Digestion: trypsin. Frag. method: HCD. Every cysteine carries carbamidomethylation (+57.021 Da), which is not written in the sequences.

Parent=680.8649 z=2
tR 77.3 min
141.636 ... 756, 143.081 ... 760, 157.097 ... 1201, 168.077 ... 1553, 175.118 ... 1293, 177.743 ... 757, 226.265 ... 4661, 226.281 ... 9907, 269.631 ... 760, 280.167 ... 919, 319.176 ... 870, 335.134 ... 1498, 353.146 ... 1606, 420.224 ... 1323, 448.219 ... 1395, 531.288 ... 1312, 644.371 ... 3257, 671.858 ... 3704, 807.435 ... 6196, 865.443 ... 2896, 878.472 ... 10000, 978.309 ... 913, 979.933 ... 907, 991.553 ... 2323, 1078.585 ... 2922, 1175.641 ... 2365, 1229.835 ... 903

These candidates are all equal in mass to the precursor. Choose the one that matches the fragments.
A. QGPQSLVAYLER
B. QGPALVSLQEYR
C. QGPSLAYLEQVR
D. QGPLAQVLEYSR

C, sequence QGPSLAYLEQVR. Matched b and y ion counts: 3 for A, 3 for B, 8 for C and 3 for D.

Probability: 0.99
Fragment assignments: y1 (175.118), y4 (531.288), y5 (644.371), y6 (807.435), y7 (878.472), y8 (991.553), y9 (1078.585), y10 (1175.641), b2-H2O (168.077), b4-NH3 (353.146), prec-H2O²⁺ (671.858)